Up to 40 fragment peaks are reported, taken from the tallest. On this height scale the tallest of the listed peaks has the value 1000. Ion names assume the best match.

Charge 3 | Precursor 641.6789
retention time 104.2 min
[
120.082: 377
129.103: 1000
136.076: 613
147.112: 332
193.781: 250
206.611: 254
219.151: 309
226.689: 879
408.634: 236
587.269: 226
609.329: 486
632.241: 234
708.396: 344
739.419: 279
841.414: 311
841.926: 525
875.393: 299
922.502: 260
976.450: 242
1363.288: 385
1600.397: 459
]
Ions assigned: 147.112 is y1, 609.329 is y5, 708.396 is y6, 922.502 is y8, 841.414 is y14²⁺, 739.419 is b6, 129.103 is y1-H2O, 136.076 is immonium Y
Assignment: KLPREDVYDVVEGYIK, probability 0.90
Molecular formula: C88H139N21O27; Theoretical neutral mass: 1922.0149 Da; Precursor mass error: -0.0 ppm; Share of listed intensity explained: 44%; Organism: Homo sapiens

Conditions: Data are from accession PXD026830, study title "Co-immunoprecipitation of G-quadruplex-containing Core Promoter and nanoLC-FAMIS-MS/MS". The specimen is from Homo sapiens. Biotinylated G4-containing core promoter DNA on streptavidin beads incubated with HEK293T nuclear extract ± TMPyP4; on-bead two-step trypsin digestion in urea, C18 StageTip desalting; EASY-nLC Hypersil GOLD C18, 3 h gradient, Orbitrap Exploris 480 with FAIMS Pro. Recorded for this sample: strain: HEK293T; material: nuclear extract; extract: pull-down with biotinylated G4-containing core promoter DNA; treatment: vehicle (DMSO). Proteins were subjected to digestion with trypsin. How were the spectra acquired? On Orbitrap Exploris 480, using HCD.